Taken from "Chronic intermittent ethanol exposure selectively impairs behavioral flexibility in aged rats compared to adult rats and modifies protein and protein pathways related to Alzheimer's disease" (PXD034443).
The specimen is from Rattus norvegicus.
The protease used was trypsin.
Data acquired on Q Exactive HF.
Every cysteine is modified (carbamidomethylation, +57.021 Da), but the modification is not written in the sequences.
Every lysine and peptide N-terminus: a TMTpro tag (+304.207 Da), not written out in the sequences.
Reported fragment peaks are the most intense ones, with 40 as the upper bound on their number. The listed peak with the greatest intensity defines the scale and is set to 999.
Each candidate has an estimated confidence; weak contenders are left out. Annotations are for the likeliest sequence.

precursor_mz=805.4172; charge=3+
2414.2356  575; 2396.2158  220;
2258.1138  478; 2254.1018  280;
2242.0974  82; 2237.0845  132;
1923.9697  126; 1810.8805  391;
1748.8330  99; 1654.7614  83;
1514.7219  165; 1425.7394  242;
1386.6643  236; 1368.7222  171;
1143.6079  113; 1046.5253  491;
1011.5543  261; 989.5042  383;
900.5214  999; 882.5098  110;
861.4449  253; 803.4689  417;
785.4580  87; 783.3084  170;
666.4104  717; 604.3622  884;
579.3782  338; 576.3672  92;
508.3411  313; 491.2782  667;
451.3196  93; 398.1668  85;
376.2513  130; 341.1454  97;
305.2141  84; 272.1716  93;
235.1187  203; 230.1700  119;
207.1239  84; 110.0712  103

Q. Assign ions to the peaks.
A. 451.32: y1 +K; 508.34: y2 +G; 579.38: y3 +A; 666.41: y4 +S; 803.47: y5 +H; 900.52: y6 +P; 1143.61: y8 +DQ; 1368.72: y10 +PQ; 1425.74: y11 +G; 1810.88: y14 +PCQ; 1923.97: y15 +L; 376.25: b1 +A; 491.28: b2 +D; 604.36: b3 +L; 861.44: b5 +PC; 989.50: b6 +Q; 1046.53: b7 +G; 1386.66: b10 +PQD; 1514.72: b11 +Q; 1748.83: b13 +PH; 785.46: y5-H2O; 882.51: y6-H2O; 1011.55: y7-NH3; 576.37: a3; 2414.24: precursor; 207.12: int. PH-CO; 235.12: int. PH; 341.15: int. PQD; 398.17: int. GPQD; 110.07: immonium H; 305.21: cleaved tag

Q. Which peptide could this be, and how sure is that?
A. ADLPCQGPQDQPHSAGK, firm

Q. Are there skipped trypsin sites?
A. There are none.